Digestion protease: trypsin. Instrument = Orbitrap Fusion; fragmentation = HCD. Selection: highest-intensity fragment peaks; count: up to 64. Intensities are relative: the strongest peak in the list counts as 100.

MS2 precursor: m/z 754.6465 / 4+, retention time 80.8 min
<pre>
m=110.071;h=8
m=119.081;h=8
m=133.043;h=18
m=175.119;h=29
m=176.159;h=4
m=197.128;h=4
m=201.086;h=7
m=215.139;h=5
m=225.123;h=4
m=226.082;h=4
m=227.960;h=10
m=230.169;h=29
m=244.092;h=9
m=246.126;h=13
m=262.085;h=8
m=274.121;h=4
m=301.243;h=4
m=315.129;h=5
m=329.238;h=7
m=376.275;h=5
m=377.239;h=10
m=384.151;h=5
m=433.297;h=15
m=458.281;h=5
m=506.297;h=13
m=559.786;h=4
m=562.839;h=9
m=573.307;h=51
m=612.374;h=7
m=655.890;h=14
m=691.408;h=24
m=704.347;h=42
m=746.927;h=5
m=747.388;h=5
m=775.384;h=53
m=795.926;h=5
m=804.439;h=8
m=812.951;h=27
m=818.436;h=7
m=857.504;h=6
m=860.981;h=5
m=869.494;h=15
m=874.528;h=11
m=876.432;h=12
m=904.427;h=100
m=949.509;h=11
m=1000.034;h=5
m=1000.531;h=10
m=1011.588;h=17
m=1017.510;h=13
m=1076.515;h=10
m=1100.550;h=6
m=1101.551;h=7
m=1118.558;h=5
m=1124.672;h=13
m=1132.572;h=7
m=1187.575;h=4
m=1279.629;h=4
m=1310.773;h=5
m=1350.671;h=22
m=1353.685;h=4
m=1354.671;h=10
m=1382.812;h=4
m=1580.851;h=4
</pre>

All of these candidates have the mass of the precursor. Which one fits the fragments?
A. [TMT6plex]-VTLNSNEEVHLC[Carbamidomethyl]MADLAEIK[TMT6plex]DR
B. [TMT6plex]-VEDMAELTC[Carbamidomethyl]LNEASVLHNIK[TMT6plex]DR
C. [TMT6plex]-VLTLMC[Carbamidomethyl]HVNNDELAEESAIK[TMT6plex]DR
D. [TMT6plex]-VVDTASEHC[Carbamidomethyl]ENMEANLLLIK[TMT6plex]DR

B ([TMT6plex]-VEDMAELTC[Carbamidomethyl]LNEASVLHNIK[TMT6plex]DR). Count of matched b and y ions: 2 for A, 22 for B, 2 for C and 2 for D.

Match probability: 0.99
Peak annotations: y1+ (175.119); y5+ (874.528); y6+ (1011.588); y6++ (506.297); y7+ (1124.672); y7++ (562.839); y8++ (612.374); y9+ (1310.773); y9++ (655.890); y10++ (691.408); y12++ (812.951); y13++ (869.494); y14++ (949.509); y15++ (1000.034); b1+ (329.238); b2+ (458.281); b3+ (573.307); b4+ (704.347); b5+ (775.384); b6+ (904.427); b7+ (1017.510); b8+ (1118.558); y5-NH3+ (857.504); y11-H2O++ (746.927); y12-NH3++ (804.439); y13-NH3++ (860.981); b8-H2O+ (1100.550); a1+ (301.243); a5+ (747.388); a6+ (876.432); int(LT-H2O) (197.128); int(AE) (201.086); int(LT) (215.139); int(NE-H2O) (226.082); int(NE) (244.092); int(C[Carbamidomethyl]L-CO) (246.126); int(TC[Carbamidomethyl]) (262.085); int(C[Carbamidomethyl]L) (274.121); int(NEA) (315.129); H immonium (110.071); C(cam) immonium (133.043); whole tag (230.169); y15++ isotope (1000.531); b8-H2O+ isotope (1101.551)